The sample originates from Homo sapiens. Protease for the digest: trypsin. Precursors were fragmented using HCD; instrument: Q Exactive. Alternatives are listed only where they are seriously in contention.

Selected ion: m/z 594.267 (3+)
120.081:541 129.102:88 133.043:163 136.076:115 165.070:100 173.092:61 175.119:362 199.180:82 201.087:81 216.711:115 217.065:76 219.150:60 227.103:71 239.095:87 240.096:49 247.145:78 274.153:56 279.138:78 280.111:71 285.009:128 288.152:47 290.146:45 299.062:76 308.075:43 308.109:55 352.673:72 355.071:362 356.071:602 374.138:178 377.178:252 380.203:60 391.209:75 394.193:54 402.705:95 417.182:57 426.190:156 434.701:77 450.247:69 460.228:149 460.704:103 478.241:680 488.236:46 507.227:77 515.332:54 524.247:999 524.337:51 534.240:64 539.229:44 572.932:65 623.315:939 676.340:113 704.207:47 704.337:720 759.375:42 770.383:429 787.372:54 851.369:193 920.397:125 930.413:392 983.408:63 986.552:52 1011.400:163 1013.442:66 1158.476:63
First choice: RYASPEM[+15.9949]C[+57.0215]FVFSDR (0.99)
Monoisotopic mass: 1779.7709 Da
Backbone bonds with an ion: 11 of 13
Neutral mass: 1779.779 Da
Cleavage: one end was not made by the enzyme
Residues the ladder does not order: R1-A3
Matched peaks: 175.119 (y1 +R), 290.146 (y2 +D), 377.178 (y3 +S), 524.247 (y4 +F), 623.315 (y5 +V), 770.383 (y6 +F), 930.413 (y7 +C[+57.0215]), 539.229 (y8^2 +M[+15.9949]), 391.209 (b3 +RYA), 478.241 (b4 +S), 288.152 (b5^2 +P), 704.337 (b6 +E), 352.673 (b6^2), 851.369 (b7 +M[+15.9949]), 426.190 (b7^2), 1011.400 (b8 +C[+57.0215]), 1158.476 (b9 +F), 507.227 (y8-CH4SO^2), 460.228 (b4-H2O), 787.372 (b7-CH4SO), 417.182 (b7-H2O^2), 450.247 (a4), 676.340 (a6), 983.408 (a8), 572.932 (precursor-CH4SO^3), 219.150 (int(FV-CO)), 227.103 (int(PE)), 247.145 (int(FV)), 280.111 (int(C[+57.0215]F-CO)), 308.075 (int(M[+15.9949]C[+57.0215])), 308.109 (int(C[+57.0215]F)), 374.138 (int(PEM[+15.9949])), 120.081 (F immonium), 133.043 (C(cam) immonium), 136.076 (Y immonium)